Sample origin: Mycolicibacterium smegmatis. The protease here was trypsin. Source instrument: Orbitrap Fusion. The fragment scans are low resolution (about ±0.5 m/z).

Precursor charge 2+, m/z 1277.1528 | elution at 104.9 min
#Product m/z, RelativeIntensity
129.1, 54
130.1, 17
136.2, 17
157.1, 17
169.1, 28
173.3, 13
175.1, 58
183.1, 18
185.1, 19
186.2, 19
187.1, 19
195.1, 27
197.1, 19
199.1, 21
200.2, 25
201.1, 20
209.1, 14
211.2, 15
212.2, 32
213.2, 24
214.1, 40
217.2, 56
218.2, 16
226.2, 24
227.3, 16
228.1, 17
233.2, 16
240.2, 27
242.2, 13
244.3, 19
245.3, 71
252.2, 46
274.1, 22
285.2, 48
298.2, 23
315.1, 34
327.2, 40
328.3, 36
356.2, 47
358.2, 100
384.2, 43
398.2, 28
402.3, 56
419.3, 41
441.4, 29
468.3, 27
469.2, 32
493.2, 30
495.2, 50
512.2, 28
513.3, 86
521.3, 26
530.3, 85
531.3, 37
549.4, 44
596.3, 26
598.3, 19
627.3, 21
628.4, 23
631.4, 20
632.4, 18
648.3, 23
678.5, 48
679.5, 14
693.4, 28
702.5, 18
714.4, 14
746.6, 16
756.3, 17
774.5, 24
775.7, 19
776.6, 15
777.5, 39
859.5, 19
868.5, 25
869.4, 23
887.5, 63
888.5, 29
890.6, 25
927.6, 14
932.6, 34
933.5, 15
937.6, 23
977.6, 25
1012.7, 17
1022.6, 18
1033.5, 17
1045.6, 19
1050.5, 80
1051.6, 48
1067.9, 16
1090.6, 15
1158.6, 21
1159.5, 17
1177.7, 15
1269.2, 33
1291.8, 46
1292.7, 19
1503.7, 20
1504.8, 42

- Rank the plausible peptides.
  KSEGQPFLYPDNSLSLVENFLR
Est. probability: 0.99

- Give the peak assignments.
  {"136.2": "immonium Y", "157.1": "y1-H2O", "175.1": "y1", "199.1": "b2-NH3", "327.2": "b3-H2O", "384.2": "b4-H2O", "402.3": "b4", "512.2": "b5-H2O", "513.3": "b5-NH3", "530.3": "b5", "531.3": "b5 13C", "549.4": "y4", "627.3": "b6", "678.5": "y5", "679.5": "y5 13C", "774.5": "b7", "777.5": "y6", "859.5": "a8", "887.5": "b8", "888.5": "b8 13C", "890.6": "y7 or y15²⁺", "977.6": "y8", "1012.7": "y17²⁺", "1022.6": "a9", "1033.5": "b9-NH3", "1050.5": "b9", "1051.6": "b9 13C", "1090.6": "y9", "1177.7": "y10", "1291.8": "y11", "1292.7": "y11 13C", "1503.7": "y13"}

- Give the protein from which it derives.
  Citrate synthase (gltA, A0R417), residues 185 to 206.